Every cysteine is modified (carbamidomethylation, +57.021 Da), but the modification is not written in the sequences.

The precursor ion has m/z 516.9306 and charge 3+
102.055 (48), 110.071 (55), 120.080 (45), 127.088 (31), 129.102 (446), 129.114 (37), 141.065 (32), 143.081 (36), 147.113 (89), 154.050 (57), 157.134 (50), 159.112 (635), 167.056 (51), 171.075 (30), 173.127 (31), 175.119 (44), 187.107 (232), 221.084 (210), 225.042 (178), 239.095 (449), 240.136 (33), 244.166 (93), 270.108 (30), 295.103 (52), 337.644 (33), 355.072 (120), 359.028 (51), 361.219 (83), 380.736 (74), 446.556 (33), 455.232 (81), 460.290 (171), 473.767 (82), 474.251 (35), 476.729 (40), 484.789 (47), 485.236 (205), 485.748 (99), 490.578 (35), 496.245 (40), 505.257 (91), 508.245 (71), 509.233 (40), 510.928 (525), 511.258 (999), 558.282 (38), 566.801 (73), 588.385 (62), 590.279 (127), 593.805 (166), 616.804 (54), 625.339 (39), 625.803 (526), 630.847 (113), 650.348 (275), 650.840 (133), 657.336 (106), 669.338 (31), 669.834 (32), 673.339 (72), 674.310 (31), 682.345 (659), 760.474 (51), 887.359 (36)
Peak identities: 175.119 y_1, 361.219 y_3, 460.290 y_4, 588.385 y_5, 760.474 y_7, 380.736 y_7^2, 473.767 y_9^2, 566.801 y_11^2, 630.847 y_12^2, 558.282 y_11-NH3^2, 510.928 precursor-H2O^3, 511.258 precursor-NH3^3, 102.055 immonium E, 129.114 immonium R
Candidates:
#1 QCKGEGETAKVSVR, probability 0.99
Modified residues: only the fixed ones; Molecular formula: C62H109N21O23S; Monoisotopic mass: 1547.7726 Da; Mass error: -1.7 ppm; Cleavages seen: 8 of 13; Measured neutral mass: 1547.770 Da; Order taken from the database: Q1-C2, G4-E5, G6-E7, T8-A9, S12-V13

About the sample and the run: The proteins were cleaved with trypsin. The fragmentation method was HCD, and the measurements were made on Orbitrap Exploris 480.